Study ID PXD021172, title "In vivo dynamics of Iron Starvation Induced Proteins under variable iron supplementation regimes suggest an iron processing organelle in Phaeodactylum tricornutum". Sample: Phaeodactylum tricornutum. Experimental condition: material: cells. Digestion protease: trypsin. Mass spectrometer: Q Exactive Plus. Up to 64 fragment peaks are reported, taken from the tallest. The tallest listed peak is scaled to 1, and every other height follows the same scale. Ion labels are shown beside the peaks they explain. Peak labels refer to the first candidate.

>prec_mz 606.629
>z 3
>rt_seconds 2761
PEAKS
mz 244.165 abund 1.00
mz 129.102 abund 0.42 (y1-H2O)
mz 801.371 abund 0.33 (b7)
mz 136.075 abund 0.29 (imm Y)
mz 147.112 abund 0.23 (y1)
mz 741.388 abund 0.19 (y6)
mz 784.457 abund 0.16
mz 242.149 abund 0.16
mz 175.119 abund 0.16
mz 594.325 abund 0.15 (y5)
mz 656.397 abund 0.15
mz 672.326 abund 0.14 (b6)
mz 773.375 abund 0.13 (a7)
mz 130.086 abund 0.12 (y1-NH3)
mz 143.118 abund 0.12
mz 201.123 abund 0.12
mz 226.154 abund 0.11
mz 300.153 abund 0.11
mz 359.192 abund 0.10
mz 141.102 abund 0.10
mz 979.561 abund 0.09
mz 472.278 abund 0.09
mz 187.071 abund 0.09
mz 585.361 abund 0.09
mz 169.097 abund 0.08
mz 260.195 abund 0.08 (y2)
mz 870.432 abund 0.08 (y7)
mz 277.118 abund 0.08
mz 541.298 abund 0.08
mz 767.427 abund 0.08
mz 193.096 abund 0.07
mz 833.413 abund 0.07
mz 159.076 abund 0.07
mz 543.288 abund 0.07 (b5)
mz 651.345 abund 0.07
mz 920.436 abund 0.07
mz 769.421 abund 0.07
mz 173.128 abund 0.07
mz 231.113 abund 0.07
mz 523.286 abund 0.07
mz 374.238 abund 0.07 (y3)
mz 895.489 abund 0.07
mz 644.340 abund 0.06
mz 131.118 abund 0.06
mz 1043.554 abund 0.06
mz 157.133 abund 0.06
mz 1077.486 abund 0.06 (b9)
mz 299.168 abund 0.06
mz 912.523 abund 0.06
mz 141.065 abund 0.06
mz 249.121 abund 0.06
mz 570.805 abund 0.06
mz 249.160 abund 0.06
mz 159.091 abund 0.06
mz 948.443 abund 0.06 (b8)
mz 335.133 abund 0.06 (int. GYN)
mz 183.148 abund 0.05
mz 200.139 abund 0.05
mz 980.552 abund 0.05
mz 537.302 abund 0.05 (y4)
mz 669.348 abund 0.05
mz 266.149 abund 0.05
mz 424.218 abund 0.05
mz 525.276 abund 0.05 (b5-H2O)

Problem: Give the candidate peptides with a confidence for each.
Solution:
#1 LRGSEEEFEFGYNLK	99%
Likely co-fragmented peptide: ADLQQALLDPK (2+), giving 187.071 is b2, 244.165 is y2, 300.153 is b3, 359.192 is y3, 472.278 is y4, 585.361 is y5, 656.397 is y6, 784.457 is y7